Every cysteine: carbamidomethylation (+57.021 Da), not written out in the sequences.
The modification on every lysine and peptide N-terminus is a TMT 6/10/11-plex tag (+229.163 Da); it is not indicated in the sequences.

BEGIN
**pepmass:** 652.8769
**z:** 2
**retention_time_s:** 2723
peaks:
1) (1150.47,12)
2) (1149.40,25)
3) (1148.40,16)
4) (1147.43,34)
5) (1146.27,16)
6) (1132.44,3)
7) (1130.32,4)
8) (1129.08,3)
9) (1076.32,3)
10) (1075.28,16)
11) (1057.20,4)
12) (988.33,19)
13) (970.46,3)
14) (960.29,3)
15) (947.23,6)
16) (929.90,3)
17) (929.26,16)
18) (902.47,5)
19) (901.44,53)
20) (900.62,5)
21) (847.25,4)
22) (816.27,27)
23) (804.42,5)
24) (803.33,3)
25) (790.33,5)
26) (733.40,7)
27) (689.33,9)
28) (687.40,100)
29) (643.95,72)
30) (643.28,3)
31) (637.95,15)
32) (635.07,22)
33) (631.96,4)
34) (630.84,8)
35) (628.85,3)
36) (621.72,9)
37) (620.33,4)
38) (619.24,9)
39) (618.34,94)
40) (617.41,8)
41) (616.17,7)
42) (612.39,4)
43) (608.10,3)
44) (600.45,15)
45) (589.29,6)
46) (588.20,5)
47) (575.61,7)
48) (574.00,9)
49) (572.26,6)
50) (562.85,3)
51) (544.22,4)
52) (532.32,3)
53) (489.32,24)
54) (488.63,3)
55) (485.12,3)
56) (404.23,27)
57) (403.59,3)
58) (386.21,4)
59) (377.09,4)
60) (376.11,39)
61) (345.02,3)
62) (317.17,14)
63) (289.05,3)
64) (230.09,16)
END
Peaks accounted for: 687.40 b5+, 618.34 y3+, 643.95 prec-H2O++, 901.44 y6+, 376.11 y1+ or a2+, 816.27 b6+, 404.23 b2+, 489.32 y2+, 988.33 y7+, 929.26 b7+, 600.45 y3-H2O+, 317.17 b1+, 619.24 y3+ iso1, 733.40 y4+, 572.26 b4+, 902.47 y6+ iso1, 804.42 y5+, 386.21 b2-H2O+, 544.22 a4+, 970.46 y7-H2O+, 289.05 a1+
Possible identities:
#1 SSPADEIK | 0.99
Modifications: only the fixed ones | Formula: C51[13C]8H99N11[15N]2O19 | Bond coverage: 7 of 7 | Source protein: Aminopeptidase N (Anpep, P97449) | Peptide ends: one end was not made by the enzyme | Residues whose order the peaks leave open: none

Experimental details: Source species: Mus musculus. Sample details: material: jejunal tissue. Proteolysis was carried out with trypsin. Spectra were recorded on Orbitrap Fusion Lumos using CID fragmentation. MS2 resolution: low (0.5 m/z tolerance).